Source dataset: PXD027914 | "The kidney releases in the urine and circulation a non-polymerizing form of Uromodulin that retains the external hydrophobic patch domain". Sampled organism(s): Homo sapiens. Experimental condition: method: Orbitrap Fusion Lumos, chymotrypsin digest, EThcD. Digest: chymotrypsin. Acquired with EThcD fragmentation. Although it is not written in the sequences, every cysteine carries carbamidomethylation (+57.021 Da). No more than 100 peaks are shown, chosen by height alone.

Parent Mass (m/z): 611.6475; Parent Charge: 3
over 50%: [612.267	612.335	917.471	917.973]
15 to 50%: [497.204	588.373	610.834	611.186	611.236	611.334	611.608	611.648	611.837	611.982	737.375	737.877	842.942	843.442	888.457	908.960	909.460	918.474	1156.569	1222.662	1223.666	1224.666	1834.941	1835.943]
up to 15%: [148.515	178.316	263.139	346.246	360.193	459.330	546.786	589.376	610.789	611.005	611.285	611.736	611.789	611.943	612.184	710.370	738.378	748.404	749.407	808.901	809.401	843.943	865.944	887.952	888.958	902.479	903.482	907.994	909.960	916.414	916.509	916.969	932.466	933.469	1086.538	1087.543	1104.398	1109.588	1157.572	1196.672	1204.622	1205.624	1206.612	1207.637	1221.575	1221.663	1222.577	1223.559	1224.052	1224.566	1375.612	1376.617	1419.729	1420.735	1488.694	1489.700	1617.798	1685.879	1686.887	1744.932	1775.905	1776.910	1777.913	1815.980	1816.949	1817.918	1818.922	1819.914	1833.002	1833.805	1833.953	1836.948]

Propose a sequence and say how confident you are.
SLKIECGPKYPEAPPF (secure, 99%)

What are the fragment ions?
263.139  y2
360.193  y3
932.466  z8
1086.538  z10
1375.612  z12
1488.694  z13
808.901  z14++
737.375  b13++
346.246  c3
459.330  c4
588.373  c5
748.404  c6
1419.729  c12
710.370  c12++
842.942  c15++
933.469  z8+H
1087.543  z10+H
1376.617  z12+H
1489.700  z13+H
1617.798  z14+H
611.648  parent+++
916.969  parent++
589.376  c5 isotope
737.877  b13++ isotope
738.378  b13++ 2nd isotope
749.407  c6 isotope
809.401  z14++ isotope
843.442  c15++ isotope
843.943  c15++ 2nd isotope
1420.735  c12 isotope

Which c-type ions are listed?
c3, c4, c5, c6, c12 and c15.

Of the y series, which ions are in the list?
y2 and y3.

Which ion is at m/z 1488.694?
m/z 1488.694 is labelled z13, which refers to the last 13 residues (IECGPKYPEAPPF), charge 1+.

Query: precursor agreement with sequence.
The error is +1.5 ppm, given a calculated m/z of 611.6466.